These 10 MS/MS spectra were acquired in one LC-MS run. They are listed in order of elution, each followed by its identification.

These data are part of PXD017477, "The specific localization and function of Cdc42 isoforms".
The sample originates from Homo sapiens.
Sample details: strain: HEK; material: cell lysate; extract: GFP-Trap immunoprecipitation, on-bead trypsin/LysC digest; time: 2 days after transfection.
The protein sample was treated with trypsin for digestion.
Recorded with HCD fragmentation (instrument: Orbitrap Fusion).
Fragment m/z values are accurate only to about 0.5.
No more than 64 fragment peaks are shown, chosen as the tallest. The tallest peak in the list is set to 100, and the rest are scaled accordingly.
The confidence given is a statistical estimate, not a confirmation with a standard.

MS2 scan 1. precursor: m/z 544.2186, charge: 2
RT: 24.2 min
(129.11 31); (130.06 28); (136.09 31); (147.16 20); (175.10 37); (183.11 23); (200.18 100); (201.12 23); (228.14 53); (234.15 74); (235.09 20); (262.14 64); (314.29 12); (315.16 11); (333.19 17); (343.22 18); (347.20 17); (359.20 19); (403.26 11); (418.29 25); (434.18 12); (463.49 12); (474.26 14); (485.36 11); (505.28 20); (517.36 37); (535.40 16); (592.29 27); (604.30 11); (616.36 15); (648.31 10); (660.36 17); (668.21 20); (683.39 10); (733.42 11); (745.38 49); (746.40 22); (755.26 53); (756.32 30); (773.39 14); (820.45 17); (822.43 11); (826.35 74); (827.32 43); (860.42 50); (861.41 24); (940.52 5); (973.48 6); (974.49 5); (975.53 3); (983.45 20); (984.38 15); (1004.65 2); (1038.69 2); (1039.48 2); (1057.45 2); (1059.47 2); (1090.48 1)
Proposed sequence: NFASCMGDSR
Confidence: probable, 90%
Protein: Influenza virus NS1A-binding protein (IVNS1ABP, Q9Y6Y0)
Species: Homo sapiens
Observed mass: 1086.423 Da
Interpreted peaks:
175.10	y1
234.15	a2
262.14	y2 or b2
333.19	b3
359.20	y3-H2O
403.26	b4-NH3
434.18	y4
505.28	b5-H2O
535.40	parent-H2O 2+
668.21	y6
755.26	y7
756.32	y7 13C
826.35	y8
827.32	y8 13C
973.48	y9

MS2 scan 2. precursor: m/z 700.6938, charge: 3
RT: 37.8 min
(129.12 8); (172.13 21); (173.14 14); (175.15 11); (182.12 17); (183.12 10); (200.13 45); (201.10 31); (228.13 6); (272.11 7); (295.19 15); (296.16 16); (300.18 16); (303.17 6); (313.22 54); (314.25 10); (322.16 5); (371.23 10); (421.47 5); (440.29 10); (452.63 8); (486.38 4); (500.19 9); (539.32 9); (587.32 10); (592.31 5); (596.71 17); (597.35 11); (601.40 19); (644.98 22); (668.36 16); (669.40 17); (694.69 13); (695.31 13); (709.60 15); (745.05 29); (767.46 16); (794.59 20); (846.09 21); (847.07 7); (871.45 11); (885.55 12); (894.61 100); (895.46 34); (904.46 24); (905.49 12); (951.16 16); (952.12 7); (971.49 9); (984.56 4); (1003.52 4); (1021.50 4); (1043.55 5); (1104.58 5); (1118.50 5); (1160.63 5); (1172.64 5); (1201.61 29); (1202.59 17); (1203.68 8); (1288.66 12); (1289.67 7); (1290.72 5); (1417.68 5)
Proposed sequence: QALPCVAESPTVHVEVHQR
Confidence: probable, 90%
Protein: Pachytene checkpoint protein 2 homolog (TRIP13, Q15645)
Species: Homo sapiens
Observed mass: 2099.060 Da
Interpreted peaks:
172.13	a2
175.15	y1
182.12	b2-H2O
200.13	b2
295.19	b3-H2O
296.16	b3-NH3
303.17	y2
313.22	b3
440.29	y3
452.63	y7 2+
539.32	y4
592.31	y10-H2O 2+
596.71	y16 3+
601.40	y10 2+
644.98	y11 2+
668.36	y5
694.69	parent-H2O 3+
709.60	y12 2+
745.05	y13 2+
767.46	y6
794.59	y14 2+
846.09	y15 2+
885.55	y16-H2O 2+
894.61	y16 2+
904.46	y7
905.49	y7 13C
951.16	y17 2+
1003.52	y8
1104.58	y9
1201.61	y10
1202.59	y10 13C
1288.66	y11
1289.67	y11 13C
1417.68	y12

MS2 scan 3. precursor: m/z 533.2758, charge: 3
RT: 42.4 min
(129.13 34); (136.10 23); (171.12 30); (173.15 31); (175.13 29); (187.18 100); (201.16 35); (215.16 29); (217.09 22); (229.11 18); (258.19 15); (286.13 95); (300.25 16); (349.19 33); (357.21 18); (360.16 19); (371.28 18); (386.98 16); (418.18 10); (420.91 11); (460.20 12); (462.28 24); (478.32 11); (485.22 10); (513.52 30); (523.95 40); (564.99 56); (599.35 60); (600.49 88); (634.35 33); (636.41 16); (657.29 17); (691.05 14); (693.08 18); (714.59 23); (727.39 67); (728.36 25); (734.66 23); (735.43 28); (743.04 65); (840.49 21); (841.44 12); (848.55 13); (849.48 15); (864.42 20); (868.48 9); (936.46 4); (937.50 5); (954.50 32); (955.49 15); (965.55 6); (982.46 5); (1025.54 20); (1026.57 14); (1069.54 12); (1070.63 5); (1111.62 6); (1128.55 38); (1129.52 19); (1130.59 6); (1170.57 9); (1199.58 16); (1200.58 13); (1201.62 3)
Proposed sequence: IGDLACANIQHLSSR
Confidence: probable, 90%
Protein: FAST kinase domain-containing protein 5, mitochondrial (FASTKD5, Q7L8L6)
Species: Homo sapiens
Observed mass: 1596.806 Da
Interpreted peaks:
171.12	b2
175.13	y1
258.19	a3
286.13	b3
300.25	y5 2+
349.19	y3
420.91	y7 2+
462.28	y4
513.52	y9 2+
564.99	y10 2+
599.35	y5
600.49	y11 2+
657.29	y12 2+
714.59	y13 2+
727.39	y6
728.36	y6 13C
743.04	y14 2+
840.49	y7
841.44	y7 13C
936.46	y8-H2O
937.50	y8-NH3
954.50	y8
955.49	y8 13C
982.46	b10-NH3
1025.54	y9
1026.57	y9 13C
1111.62	y10-NH3
1128.55	y10
1129.52	y10 13C
1199.58	y11
1200.58	y11 13C

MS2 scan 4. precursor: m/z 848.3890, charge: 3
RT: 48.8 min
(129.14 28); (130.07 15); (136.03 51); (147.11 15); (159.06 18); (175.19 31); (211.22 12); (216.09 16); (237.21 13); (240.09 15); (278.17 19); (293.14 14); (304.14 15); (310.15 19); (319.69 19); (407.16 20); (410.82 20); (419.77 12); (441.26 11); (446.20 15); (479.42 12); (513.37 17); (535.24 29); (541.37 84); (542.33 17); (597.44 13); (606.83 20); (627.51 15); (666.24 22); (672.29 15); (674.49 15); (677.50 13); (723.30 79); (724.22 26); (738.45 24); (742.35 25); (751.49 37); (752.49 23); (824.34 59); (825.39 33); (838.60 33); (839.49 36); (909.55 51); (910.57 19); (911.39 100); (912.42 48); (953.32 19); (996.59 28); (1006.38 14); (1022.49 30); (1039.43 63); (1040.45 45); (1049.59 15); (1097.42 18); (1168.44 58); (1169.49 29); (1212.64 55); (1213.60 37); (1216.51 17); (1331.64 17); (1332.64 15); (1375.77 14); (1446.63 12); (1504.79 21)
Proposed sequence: VRDGLPLSASTDYEQSTGMQECR
Confidence: probable, 90%
Protein: Vesicle-trafficking protein SEC22a (SEC22A, Q96IW7)
Species: Homo sapiens
Observed mass: 2542.145 Da
Interpreted peaks:
136.03	imm. Y
175.19	y1
278.17	y2
319.69	b6 2+
407.16	y3
419.77	b8 2+
513.37	a5
535.24	y4
541.37	b5
542.33	b5 13C
606.83	b12 2+
666.24	y5
723.30	y6
724.22	y6 13C
751.49	b7
752.49	b7 13C
824.34	y7
825.39	y7 13C
838.60	b8
909.55	b9
910.57	b9 13C
911.39	y8
912.42	y8 13C
953.32	y17 2+
996.59	b10
1039.43	y9
1040.45	y9 13C
1049.59	y19-H2O 2+
1168.44	y10
1169.49	y10 13C
1212.64	b12
1213.60	b12 13C
1331.64	y11
1332.64	y11 13C
1375.77	b13
1446.63	y12
1504.79	b14

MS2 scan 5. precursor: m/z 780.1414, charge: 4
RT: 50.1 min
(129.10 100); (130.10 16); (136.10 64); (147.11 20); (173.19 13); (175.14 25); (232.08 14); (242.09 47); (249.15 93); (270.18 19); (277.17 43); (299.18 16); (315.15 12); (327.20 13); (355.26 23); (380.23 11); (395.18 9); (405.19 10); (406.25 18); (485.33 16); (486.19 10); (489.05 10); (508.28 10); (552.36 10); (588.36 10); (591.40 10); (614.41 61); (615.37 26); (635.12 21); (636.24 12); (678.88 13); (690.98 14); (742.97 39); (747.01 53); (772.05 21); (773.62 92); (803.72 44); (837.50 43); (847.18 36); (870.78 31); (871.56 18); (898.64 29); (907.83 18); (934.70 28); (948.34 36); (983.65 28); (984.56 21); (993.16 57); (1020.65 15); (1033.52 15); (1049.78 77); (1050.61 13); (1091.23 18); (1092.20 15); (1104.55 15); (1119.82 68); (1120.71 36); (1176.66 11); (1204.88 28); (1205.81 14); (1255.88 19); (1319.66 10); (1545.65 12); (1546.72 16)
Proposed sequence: LYCQTTGLGGSAVAGHASDKIENMVPVKDR
Confidence: probable, 90%
Protein: Cytochrome c oxidase assembly protein COX11, mitochondrial (COX11, Q9Y6N1)
Species: Homo sapiens
Observed mass: 3116.536 Da
Interpreted peaks:
136.10	imm. Y
175.14	y1
249.15	a2
277.17	b2
380.23	b3
508.28	b4
591.40	b5-H2O
614.41	y5
615.37	y5 13C
747.01	y22 3+
803.72	y24 3+
837.50	y25 3+
870.78	y26 3+
898.64	y16 2+
983.65	y18 2+
1091.23	y21 2+
1119.82	y22 2+
1204.88	y24 2+

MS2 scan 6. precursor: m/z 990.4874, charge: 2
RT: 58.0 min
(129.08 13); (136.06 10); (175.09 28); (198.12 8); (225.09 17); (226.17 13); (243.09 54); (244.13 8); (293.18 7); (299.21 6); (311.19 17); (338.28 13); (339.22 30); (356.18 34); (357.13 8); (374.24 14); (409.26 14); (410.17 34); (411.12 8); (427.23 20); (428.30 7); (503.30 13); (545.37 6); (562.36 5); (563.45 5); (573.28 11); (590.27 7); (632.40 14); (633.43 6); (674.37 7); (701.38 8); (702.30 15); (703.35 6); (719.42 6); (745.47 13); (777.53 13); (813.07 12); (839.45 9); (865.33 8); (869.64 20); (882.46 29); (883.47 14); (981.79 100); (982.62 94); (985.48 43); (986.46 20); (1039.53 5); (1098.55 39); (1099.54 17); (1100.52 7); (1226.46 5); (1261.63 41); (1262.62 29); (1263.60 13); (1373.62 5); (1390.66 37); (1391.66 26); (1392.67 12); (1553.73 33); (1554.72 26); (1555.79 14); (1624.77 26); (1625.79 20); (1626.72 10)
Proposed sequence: QNIAYEYLCHLEEAKR
Confidence: probable, 90%
Protein: Ras GTPase-activating-like protein IQGAP2 (IQGAP2, Q13576)
Species: Homo sapiens
Observed mass: 1978.960 Da
Interpreted peaks:
136.06	imm. Y
175.09	y1
225.09	b2-H2O
243.09	b2
338.28	b3-H2O
339.22	b3-NH3
356.18	b3
374.24	y3
409.26	b4-H2O
410.17	b4-NH3
411.12	b4-NH3 13C
427.23	b4
428.30	b4 13C
503.30	y4
562.36	a5
573.28	b5-NH3
590.27	b5
632.40	y5
633.43	y5 13C
701.38	b6-H2O
702.30	b6-NH3
703.35	b6-NH3 13C
719.42	b6
745.47	y6
777.53	y12 2+
813.07	y13 2+
839.45	b14 2+
865.33	b7-NH3
869.64	y14 2+
882.46	y7 or b7
981.79	parent-H2O 2+
985.48	y8
986.46	y8 13C
1098.55	y9
1099.54	y9 13C
1261.63	y10
1262.62	y10 13C
1373.62	y11-NH3
1390.66	y11
1391.66	y11 13C
1553.73	y12
1554.72	y12 13C
1624.77	y13
1625.79	y13 13C

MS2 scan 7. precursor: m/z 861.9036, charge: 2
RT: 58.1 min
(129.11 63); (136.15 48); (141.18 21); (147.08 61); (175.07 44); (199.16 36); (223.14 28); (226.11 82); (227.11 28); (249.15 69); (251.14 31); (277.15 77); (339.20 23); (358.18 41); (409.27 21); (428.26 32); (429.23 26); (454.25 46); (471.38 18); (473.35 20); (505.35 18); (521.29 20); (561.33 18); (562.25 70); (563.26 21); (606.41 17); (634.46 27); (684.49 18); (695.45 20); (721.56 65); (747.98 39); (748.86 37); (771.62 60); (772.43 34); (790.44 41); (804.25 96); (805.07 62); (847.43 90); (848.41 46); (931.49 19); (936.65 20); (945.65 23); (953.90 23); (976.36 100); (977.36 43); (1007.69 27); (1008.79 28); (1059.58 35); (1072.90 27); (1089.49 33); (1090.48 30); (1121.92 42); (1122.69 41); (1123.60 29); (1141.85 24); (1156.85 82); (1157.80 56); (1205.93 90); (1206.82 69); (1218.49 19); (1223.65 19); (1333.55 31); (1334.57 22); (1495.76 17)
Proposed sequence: LYLDELEGGGNPGASCK
Confidence: probable, 90%
Protein: Golgi-associated PDZ and coiled-coil motif-containing protein (GOPC, Q9HD26)
Species: Homo sapiens
Observed mass: 1721.793 Da
Interpreted peaks:
129.11	y1-H2O
136.15	imm. Y
147.08	y1
249.15	a2
277.15	b2
505.35	b4
562.25	y6
563.26	y6 13C
606.41	a5
634.46	b5
790.44	y9
847.43	y10
848.41	y10 13C
976.36	y11
977.36	y11 13C
1089.49	y12
1218.49	y13
1333.55	y14
1334.57	y14 13C

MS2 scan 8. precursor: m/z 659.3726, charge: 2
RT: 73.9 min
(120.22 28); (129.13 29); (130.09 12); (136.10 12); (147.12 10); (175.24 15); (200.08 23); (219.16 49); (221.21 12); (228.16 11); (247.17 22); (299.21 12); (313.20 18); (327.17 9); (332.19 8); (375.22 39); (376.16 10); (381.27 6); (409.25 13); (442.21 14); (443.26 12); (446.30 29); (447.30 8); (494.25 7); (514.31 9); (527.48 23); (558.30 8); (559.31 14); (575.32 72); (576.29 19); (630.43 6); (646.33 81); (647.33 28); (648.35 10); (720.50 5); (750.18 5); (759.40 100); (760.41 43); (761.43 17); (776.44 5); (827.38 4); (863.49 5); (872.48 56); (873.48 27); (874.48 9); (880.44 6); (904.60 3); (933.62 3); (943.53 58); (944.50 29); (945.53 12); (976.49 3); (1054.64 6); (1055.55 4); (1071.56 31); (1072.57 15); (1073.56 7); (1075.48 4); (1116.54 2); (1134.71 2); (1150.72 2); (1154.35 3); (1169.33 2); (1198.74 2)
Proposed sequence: FVQALLAPCSLR
Confidence: probable, 90%
Protein: Lipase maturation factor 2 (LMF2, Q9BU23)
Species: Homo sapiens
Observed mass: 1316.731 Da
Interpreted peaks:
175.24	y1
219.16	a2
247.17	b2
375.22	y3 or b3
446.30	b4
447.30	b4 13C
527.48	y10-H2O 2+
558.30	y5-NH3
559.31	b5
575.32	y5
576.29	y5 13C
646.33	y6
647.33	y6 13C
759.40	y7
760.41	y7 13C
872.48	y8
873.48	y8 13C
943.53	y9
944.50	y9 13C
1054.64	y10-NH3
1055.55	y10-NH3 13C
1071.56	y10
1072.57	y10 13C

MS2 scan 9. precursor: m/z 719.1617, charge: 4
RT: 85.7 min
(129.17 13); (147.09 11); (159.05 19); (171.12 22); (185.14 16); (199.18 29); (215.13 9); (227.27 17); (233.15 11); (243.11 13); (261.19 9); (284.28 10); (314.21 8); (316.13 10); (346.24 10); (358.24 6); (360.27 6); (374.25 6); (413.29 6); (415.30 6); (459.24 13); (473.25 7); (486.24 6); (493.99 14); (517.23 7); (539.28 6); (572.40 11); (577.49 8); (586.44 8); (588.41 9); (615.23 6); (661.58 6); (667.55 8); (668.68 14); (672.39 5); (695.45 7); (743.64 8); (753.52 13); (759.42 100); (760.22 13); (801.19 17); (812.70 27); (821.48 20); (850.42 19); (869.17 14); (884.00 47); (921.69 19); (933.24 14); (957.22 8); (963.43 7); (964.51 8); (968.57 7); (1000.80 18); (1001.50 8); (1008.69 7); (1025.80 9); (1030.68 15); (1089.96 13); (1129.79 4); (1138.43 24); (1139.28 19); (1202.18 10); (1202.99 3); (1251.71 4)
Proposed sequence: VAIEWPGANAQLLEIDQKRPLASIIK
Confidence: confident, 99%
Precursor error: +0.1 ppm
Cleavages seen: 12 of 25
Protein: Engulfment and cell motility protein 2 (ELMO2, Q96JJ3)
Species: Homo sapiens
Observed mass: 2872.618 Da
Interpreted peaks:
129.17	y1-H2O
147.09	y1
159.05	imm. W
171.12	b2
243.11	y2-NH3
284.28	b3
413.29	b4
577.49	y10 2+
753.52	b7
759.42	y21 3+
812.70	y14 2+
821.48	y22 3+
869.17	y15 2+
933.24	y16 2+
968.57	y17 2+
1008.69	y9-NH3
1025.80	y9 or y18 2+
1089.96	y20 2+
1138.43	y21 2+

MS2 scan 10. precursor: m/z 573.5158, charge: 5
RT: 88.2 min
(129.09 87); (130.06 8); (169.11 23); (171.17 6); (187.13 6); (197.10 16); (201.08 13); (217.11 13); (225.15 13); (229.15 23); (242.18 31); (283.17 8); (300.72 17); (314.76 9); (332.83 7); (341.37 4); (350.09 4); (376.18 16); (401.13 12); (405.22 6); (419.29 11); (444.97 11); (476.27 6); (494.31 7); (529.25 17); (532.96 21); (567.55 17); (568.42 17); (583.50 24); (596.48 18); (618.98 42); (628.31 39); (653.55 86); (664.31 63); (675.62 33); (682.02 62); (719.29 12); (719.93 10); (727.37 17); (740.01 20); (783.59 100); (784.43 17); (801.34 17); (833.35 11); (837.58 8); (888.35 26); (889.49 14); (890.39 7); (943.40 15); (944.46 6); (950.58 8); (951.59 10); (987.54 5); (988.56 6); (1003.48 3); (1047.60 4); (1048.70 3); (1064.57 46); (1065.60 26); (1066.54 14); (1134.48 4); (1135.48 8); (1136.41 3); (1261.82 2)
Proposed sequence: LKPVELRELLNPVVEFVSHPSTTCR
Confidence: probable, 90%
Protein: DNA-dependent protein kinase catalytic subunit (PRKDC, P78527)
Species: Homo sapiens
Observed mass: 2862.543 Da
Interpreted peaks:
225.15	b2-NH3
242.18	b2
332.83	y6 2+
401.13	y7 2+
444.97	y8 2+
494.31	y9 2+
596.48	b10 2+
653.55	b11 2+
664.31	y6
682.02	y12 2+
801.34	y7
888.35	y8
889.49	y8 13C
987.54	y9
988.56	b17 2+
1134.48	y10